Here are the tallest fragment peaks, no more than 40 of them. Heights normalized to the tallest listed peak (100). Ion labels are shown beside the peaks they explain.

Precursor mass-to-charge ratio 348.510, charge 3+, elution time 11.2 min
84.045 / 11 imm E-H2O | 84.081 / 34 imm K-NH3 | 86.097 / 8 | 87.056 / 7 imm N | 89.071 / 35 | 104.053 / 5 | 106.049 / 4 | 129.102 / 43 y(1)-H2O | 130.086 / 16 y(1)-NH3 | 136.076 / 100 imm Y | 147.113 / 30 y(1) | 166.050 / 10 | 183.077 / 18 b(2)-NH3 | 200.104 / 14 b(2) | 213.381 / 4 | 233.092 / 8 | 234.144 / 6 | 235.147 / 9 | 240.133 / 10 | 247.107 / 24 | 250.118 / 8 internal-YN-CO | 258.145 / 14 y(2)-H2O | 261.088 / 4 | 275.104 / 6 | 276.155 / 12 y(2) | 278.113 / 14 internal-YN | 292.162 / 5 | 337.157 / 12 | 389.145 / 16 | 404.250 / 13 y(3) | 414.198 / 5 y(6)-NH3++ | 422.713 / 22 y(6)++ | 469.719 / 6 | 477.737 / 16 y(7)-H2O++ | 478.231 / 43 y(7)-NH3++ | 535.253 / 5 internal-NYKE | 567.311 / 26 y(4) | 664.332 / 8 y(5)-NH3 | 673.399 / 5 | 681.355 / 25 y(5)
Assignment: AQYNYKEK (prob. 0.99)
Molecular formula: C47H70N12O15
Bond coverage: 6 of 7
Stretches of unproven order: A1-Q2

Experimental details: Sample origin: Maribacter sp. MAR_2009_72. Conditions of this sample: strain: MAR_2009_72 (DSM 29384); material: cells; medium: HaHa_100V with 0.3 g/L casamino acids; treatment: galactose; dose: 2 g/L; time: harvest at OD600 0.25. The proteins had been digested by trypsin. The fragmentation method was HCD, and the measurements were made on Q Exactive HF.